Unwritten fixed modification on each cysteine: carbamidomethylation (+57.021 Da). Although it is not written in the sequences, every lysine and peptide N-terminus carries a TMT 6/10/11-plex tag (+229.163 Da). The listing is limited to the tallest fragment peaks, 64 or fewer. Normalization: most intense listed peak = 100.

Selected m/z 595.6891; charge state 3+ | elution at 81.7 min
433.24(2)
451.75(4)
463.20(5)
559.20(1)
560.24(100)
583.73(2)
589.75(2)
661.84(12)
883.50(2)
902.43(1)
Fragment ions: 661.84 b10++, 463.20 y2, 451.75 y6++, 433.24 b6-H2O++, 883.50 b6, 902.43 y6
Sequences that fit: {"LLPQTTPENVSK": "60%"}
Observed mass: 1784.045 Da

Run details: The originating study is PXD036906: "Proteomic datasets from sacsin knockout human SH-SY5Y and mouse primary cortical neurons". Taxon: Mus musculus. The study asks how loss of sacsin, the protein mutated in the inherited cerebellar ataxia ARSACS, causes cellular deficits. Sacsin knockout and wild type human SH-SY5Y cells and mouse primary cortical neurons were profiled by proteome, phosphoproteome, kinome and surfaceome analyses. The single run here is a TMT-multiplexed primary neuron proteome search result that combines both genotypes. The sample was digested using trypsin. Peptides were fragmented with CID. Fragment tolerance: 0.5 m/z.